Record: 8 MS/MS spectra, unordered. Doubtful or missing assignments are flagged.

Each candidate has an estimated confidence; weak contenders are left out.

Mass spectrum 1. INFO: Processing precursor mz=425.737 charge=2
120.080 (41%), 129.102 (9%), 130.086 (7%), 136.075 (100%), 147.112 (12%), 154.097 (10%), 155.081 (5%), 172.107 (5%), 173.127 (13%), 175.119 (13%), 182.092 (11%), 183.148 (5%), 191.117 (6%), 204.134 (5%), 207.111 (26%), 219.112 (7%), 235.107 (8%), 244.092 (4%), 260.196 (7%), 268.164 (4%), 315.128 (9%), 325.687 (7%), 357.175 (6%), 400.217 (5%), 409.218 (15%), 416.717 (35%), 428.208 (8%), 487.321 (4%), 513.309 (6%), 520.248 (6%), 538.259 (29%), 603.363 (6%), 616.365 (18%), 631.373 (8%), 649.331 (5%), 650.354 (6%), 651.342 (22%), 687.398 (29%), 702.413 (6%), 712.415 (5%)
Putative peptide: YAENIIK (85%); or something else (15%)
Molecular formula: C39H63N9O12
Backbone bonds with an ion: 5 of 6
Protein: Nuclear speckle splicing regulatory protein 1 homolog (ccdc-55, Q09252)
Peak identities:
136.075: Y immonium
687.398: y6
207.111: a2
616.365: y5
147.112: y1
129.102: y1-18
315.128: internal-AEN
235.107: b2
260.196: y2
130.086: y1-17
357.175: internal-ENI
487.321: y4

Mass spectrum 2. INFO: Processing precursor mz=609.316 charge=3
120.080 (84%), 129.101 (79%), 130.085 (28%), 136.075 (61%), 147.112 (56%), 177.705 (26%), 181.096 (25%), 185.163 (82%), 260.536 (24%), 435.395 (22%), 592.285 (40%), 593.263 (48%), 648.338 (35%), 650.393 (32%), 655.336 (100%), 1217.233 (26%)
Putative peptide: no confident match

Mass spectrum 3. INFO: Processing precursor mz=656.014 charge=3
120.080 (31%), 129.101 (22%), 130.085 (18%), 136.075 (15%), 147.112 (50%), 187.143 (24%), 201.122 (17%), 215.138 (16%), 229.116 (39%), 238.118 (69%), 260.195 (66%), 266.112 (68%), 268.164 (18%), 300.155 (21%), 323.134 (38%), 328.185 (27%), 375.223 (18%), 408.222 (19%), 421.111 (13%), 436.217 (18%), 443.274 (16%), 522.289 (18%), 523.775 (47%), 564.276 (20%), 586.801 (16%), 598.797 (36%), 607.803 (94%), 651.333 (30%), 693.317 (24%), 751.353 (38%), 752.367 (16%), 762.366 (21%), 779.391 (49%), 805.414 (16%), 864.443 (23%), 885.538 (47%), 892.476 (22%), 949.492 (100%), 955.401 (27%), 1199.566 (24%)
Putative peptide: no peptide assigned

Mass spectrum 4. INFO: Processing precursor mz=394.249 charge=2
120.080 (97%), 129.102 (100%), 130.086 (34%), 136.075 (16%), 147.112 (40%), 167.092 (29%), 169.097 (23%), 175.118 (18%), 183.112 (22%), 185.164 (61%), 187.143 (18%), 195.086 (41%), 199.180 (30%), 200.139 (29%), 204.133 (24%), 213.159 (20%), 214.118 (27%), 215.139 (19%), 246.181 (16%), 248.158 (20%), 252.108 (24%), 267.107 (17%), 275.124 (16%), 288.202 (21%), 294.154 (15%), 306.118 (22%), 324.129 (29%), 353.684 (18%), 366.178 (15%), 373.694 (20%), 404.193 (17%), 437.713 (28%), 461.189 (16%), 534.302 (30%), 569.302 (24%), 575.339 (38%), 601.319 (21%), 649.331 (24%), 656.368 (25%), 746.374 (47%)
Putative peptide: VLVLDTK (40%); or something else (60%)
Peak identities:
129.102: y1-18
185.164: a2
147.112: y1
575.339: y5
130.086: y1-17
213.159: b2
248.158: y2

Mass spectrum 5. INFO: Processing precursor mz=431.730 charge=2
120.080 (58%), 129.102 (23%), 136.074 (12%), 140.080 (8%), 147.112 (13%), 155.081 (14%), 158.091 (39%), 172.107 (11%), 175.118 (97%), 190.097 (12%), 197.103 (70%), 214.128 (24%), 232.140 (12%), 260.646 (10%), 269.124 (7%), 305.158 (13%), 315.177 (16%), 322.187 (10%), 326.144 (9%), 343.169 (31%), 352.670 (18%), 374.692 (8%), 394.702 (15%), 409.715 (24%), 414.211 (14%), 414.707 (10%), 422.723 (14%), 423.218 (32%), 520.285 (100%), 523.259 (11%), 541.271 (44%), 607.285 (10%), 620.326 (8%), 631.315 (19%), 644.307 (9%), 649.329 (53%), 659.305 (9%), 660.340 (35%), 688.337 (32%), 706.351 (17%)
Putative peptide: GREPTFR (35%); or something else (65%)
Peak identities:
520.285: y4
175.118: y1
197.103: b2-17
120.080: F immonium
649.329: y5
541.271: b5
158.091: y1-17
660.340: a6
423.218: parent-17^2+
688.337: b6
343.169: b3
214.128: b2
631.315: y5-18
315.177: a3
394.702: y6-17^2+
422.723: parent-18^2+
305.158: y2-17
523.259: b5-18
322.187: y2
260.646: y4^2+
326.144: b3-17

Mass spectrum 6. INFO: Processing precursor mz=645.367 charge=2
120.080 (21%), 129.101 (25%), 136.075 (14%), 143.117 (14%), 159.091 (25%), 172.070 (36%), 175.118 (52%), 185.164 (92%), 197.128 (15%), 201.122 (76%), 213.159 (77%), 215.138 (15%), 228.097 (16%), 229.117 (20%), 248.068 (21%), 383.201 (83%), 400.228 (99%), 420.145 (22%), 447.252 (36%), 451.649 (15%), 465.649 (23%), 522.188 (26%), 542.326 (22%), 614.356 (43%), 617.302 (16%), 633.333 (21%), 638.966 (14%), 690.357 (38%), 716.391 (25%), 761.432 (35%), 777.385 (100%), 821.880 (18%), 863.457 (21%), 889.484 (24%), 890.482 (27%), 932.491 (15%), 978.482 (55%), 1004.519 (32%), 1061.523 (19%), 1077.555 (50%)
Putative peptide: unidentified

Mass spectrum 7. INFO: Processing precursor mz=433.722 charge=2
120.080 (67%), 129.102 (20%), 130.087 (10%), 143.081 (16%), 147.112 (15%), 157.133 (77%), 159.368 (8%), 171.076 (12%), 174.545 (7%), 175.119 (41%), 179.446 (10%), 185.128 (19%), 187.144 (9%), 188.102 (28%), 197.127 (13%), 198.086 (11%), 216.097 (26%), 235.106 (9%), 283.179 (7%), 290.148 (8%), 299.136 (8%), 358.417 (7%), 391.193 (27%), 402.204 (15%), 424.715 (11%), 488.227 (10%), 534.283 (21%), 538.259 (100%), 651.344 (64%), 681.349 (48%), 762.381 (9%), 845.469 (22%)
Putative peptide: NTLFTDR (90%)
Molecular formula: C37H59N11O13
Backbone bonds with an ion: 5 of 6
Protein: ALS/FTD Associated gene homolog (alfa-1, Q95QK5)
Peak identities:
538.259: y4
120.080: F immonium
651.344: y5
175.119: y1
188.102: a2
391.193: y3
216.097: b2
198.086: b2-18
424.715: parent-18^2+
290.148: y2

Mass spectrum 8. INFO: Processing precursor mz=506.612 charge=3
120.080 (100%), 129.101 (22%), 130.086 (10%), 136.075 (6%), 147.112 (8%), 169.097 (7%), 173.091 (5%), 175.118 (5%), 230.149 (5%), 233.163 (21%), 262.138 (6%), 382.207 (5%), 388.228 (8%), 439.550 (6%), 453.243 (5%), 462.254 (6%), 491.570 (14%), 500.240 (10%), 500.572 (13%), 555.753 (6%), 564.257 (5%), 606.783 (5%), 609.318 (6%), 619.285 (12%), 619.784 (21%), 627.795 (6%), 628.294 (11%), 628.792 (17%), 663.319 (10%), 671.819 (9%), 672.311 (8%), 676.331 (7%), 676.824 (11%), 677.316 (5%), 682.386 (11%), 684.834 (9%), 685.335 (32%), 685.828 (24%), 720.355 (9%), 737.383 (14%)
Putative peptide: TKPAVNAVQFTVDK (90%)
Molecular formula: C68H112N18O21
Backbone bonds with an ion: 7 of 13
Protein: Ribonucleoside-diphosphate reductase large subunit (rnr-1, Q03604)
Peak identities:
120.080: F immonium
129.101: y1-18
737.383: y6
682.386: b7
130.086: y1-17
720.355: y6-17
147.112: y1
262.138: y2
462.254: y4
609.318: y5
453.243: internal-PAVNA
230.149: b2
382.207: internal-PAVN

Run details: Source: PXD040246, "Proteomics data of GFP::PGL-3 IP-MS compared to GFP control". The specimen is from Caenorhabditis elegans. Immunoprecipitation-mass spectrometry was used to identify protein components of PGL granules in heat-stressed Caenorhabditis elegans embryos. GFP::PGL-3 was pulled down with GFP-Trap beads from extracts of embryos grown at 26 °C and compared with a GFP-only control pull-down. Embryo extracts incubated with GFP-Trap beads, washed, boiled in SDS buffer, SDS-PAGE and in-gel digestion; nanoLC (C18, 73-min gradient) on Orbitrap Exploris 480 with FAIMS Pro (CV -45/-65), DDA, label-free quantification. Experimental condition: material: embryos; treatment: heat stress (26 °C); extract: GFP-Trap immunoprecipitation. The proteins had been digested by trypsin. Instrument = Orbitrap Exploris 480; fragmentation = HCD.